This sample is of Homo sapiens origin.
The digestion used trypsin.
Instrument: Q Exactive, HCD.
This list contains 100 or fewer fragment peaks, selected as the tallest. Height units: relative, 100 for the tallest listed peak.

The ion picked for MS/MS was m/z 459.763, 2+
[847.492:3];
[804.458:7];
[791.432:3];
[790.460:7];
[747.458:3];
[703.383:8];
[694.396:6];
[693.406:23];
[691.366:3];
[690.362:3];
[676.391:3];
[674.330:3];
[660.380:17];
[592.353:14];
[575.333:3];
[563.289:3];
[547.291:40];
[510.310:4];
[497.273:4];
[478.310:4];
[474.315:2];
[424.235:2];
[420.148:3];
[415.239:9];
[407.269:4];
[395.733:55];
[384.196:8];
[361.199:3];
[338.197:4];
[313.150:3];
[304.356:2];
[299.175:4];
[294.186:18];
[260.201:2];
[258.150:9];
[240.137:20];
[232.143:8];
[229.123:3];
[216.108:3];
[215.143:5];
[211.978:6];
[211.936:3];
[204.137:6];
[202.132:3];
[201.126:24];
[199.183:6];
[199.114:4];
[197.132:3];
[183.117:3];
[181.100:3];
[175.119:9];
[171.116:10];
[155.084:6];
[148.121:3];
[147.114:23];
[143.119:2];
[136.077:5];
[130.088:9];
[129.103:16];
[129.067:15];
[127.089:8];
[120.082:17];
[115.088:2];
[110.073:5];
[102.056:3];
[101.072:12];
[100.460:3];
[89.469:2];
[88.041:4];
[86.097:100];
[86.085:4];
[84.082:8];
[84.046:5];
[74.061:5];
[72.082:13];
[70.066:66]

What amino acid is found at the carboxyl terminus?
Lysine, i.e. K.

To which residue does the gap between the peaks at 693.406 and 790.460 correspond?
Gap of 97.054 observed, consistent with residue mass 97.053 for proline (P).

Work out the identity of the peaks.
147.114 -> y1+ +K | 294.186 -> y2+ +F | 407.269 -> y3+ +I | 478.310 -> y4+ +A | 592.353 -> y5+ +N | 693.406 -> y6+ +T | 790.460 -> y7+ +P | 395.733 -> y7++ | 847.492 -> y8+ +G | 424.235 -> y8++ | 129.067 -> b2+ +AG | 129.103 -> y1-H2O+ | 130.088 -> y1-NH3+ | 575.333 -> y5-NH3+ | 338.197 -> y6-H2O++ | 415.239 -> y8-H2O++ | 101.072 -> a2+ | 127.089 -> int(GP-CO) | 155.084 -> int(GP) | 299.175 -> int(NAI) | 384.196 -> int(PTNA) | 70.066 -> P immonium | 74.061 -> T immonium | 84.082 -> K-NH3 immonium | 86.097 -> L/I immonium | 120.082 -> F immonium

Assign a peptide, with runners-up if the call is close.
AGPTNAIFK [very strong, 99%]